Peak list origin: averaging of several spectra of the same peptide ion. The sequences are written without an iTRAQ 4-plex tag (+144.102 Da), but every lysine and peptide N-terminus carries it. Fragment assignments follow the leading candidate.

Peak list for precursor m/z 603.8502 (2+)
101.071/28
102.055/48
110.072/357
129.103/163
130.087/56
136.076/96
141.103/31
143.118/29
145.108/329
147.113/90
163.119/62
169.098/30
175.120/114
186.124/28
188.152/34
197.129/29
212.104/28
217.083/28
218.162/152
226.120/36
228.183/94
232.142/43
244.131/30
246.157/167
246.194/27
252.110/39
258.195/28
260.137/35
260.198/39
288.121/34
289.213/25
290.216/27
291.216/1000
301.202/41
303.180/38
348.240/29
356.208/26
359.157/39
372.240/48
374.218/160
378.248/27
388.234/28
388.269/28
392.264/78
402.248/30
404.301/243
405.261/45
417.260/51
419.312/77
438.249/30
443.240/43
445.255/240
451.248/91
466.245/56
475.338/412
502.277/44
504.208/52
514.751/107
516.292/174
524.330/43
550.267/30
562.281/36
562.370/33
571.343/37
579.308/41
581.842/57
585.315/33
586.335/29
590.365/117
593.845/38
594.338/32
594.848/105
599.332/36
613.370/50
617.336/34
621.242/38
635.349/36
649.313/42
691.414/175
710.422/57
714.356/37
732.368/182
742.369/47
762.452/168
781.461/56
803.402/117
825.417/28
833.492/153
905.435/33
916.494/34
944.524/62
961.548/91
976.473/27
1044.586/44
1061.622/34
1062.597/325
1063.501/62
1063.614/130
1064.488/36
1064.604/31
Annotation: y1 at 291.22 | y2 at 404.30 | y3 at 475.34 | y4 at 590.37 | y5 at 691.41 | y6 at 762.45 | y7 at 833.49 | y8 at 961.55 | b1 at 246.16 | b2 at 374.22 | b3 at 445.26 | b4 at 516.29 | b5 at 617.34 | b6 at 732.37 | b7 at 803.40 | b8 at 916.49 | y8-NH3 at 944.52 | b2-H2O at 356.21 | b5-H2O at 599.33 | b6-H2O at 714.36 | a1 at 218.16 | precursor-H2O++ at 594.85 | int TD at 217.08 | int AAT-H2O at 226.12 | int AAT at 244.13 | int ATD at 288.12 | int AATD at 359.16 | imm. Q at 101.07 | whole tag at 145.11
Best hit: TQAATDAIK
Match confidence: 99%
Molecular formula: C46[13C]6H91N13[15N]2O17
Matched intensity: 53%
Bonds covered: 8 of 8
Order not fixed by the main ion series: none

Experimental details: The biological material was derived from Plasmodium falciparum. The method of fragmentation was HCD.